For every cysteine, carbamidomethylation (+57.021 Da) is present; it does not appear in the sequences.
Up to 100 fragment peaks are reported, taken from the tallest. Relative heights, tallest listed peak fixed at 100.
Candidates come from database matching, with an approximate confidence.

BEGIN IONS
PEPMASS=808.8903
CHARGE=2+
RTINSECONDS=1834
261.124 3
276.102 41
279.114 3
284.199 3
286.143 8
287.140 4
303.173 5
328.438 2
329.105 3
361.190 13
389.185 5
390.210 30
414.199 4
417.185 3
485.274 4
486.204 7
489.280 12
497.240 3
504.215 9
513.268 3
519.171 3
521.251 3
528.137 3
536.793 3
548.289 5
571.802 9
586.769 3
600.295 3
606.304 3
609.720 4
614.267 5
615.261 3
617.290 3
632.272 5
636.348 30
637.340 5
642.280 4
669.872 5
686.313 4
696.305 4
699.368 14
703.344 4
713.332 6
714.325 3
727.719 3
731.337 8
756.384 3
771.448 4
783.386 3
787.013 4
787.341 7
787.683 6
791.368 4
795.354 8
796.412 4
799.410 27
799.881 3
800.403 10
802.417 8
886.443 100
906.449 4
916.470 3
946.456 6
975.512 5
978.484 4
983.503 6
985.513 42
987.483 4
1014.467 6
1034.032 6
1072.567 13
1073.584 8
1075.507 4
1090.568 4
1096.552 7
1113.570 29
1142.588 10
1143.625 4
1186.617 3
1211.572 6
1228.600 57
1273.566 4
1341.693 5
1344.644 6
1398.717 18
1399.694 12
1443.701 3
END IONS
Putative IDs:
- SMGLDQVSYFVSQR (confidence 99%)
PTMs: none
Theoretical neutral mass: 1615.7664 Da
Precursor mass error: -0.2 ppm
Explained intensity: 62%
Cleavages seen: 10 of 13
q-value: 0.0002
Measured neutral mass: 1615.766 Da
Peptide ends: one end was not made by the enzyme
Stretches of unproven order: S1-M2, S12-R14
Matched peaks: 276.102: b3 | 361.190: a4 | 389.185: b4 | 390.210: y3 | 414.199: internal-GLDQ | 486.204: b5-H2O | 489.280: y4 | 497.240: internal-VSYF | 504.215: b5 | 548.289: y9-H2O++ | 614.267: b6-H2O | 632.272: b6 | 636.348: y5 | 703.344: a7 | 713.332: b7-H2O | 731.337: b7 | 799.410: y6 | 799.881: precursor-H2O++ | 886.443: y7 | 985.513: y8 | 1096.552: y9-NH3 | 1113.570: y9 | 1211.572: y10-NH3 | 1228.600: y10 | 1341.693: y11 | 1398.717: y12

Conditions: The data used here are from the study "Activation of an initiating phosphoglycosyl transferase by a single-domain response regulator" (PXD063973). The sample was prepared from Myxococcus xanthus DK 1622. Sample conditions: strain: DK1622 background; material: cells. Protease: trypsin. Instrument: Orbitrap Exploris 480; fragmentation: HCD.